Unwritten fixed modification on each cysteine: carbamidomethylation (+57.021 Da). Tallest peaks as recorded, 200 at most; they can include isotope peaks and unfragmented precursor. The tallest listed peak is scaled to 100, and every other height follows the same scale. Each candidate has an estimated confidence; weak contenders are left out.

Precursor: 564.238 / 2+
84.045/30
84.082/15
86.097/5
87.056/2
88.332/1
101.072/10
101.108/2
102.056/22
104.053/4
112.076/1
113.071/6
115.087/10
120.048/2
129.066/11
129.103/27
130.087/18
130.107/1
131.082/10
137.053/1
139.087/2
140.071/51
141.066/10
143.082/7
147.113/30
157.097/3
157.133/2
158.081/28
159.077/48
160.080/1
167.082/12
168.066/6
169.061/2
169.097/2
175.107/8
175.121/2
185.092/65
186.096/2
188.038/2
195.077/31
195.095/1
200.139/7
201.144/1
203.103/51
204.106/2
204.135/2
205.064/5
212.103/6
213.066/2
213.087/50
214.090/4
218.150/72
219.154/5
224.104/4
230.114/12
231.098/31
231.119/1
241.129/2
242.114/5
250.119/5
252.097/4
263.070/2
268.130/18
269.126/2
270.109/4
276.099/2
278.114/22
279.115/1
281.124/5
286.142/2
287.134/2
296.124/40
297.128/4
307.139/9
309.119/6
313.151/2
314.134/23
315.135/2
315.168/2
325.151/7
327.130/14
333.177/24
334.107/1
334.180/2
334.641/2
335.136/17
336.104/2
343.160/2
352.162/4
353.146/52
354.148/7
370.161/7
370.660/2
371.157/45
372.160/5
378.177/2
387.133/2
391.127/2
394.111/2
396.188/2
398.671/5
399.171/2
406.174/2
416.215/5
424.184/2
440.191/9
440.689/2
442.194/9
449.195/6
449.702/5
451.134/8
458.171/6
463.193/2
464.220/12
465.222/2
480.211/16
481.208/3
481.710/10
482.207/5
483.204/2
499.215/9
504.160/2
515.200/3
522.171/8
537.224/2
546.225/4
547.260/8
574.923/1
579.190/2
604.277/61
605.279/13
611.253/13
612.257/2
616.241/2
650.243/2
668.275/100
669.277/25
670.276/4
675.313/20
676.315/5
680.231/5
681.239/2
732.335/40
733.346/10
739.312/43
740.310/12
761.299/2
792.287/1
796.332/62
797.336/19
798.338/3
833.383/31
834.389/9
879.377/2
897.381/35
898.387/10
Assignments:
- 147.11: y(1) +K
- 218.15: y(2) +A
- 333.18: y(3) +D
- 480.21: y(4) +M(ox)
- 611.25: y(5) +M
- 668.28: y(6) +G
- 334.64: y(6)^2+
- 739.31: y(7) +A
- 370.16: y(7)^2+
- 796.33: y(8) +G
- 398.67: y(8)^2+
- 897.38: y(9) +T
- 449.20: y(9)^2+
- 231.10: b(2) +ET
- 129.10: y(1)-18
- 130.09: y(1)-17
- 200.14: y(2)-18
- 315.17: y(3)-18
- 416.22: y(4)-64
- 604.28: y(6)-64
- 675.31: y(7)-64
- 732.34: y(8)-64
- 833.38: y(9)-64
- 879.38: y(9)-18
- 440.19: y(9)-18^2+
- 213.09: b(2)-18
- 314.13: b(3)-18
- 371.16: b(4)-18
- 442.19: b(5)-18
- 499.22: b(6)-18
- 102.06: a(1)
- 203.10: a(2)
- 101.07: int(GA-28)
- 129.07: int(GA)
- 131.08: int(TG-28)
- 141.07: int(TG-18)
- 159.08: int(TG)
- 212.10: int(TGA-18)
- 230.11: int(TGA)
- 263.07: int(M(ox)D)
- 287.13: int(TGAG)
- 334.11: int(M(ox)DA)
- 336.10: int(GMM(ox))
- 394.11: int(MM(ox)D)
- 451.13: int(GMM(ox)D)
- 84.05: immonium E-18
- 84.08: immonium K-17
- 101.11: immonium K
- 104.05: immonium M
- 130.11: y(1)-18 13C
- 160.08: int(TG) 13C
- 201.14: y(2)-18 13C
- 204.11: a(2) 13C
- 214.09: b(2)-18 13C
- 219.15: y(2) 13C
- 231.12: int(TGA) 13C
- 315.14: b(3)-18 13C
- 334.18: y(3) 13C
- 370.66: y(7)^2+ 13C
- 372.16: b(4)-18 13C
- 399.17: y(8)^2+ 13C
- 440.69: y(9)-18^2+ 13C
- 605.28: y(6)-64 13C
- 612.26: y(5) 13C
- 669.28: y(6) 13C
- 670.28: y(6) 13C2
- 676.32: y(7)-64 13C
- 740.31: y(7) 13C
- 797.34: y(8) 13C
- 798.34: y(8) 13C2
- 834.39: y(9)-64 13C
- 898.39: y(9) 13C
Proposed sequence: ETTGAGMM(ox)DAK (confidence 60%) or ETTGAGM(ox)MDAK (confidence 40%)
Protein: Elongation factor Ts (tsf, A1B8E8) | Residues: 13-23 | Organism: Paracoccus denitrificans

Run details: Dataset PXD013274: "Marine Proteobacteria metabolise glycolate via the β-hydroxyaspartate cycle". Origin (species): Paracoccus denitrificans PD1222. Recorded for this sample: strain: PD1222; material: cells; time: mid-exponential phase; extract: SDS lysate, tryptic peptides (SP3). The proteins were cleaved with trypsin. The experiment used Q Exactive as its mass spectrometer.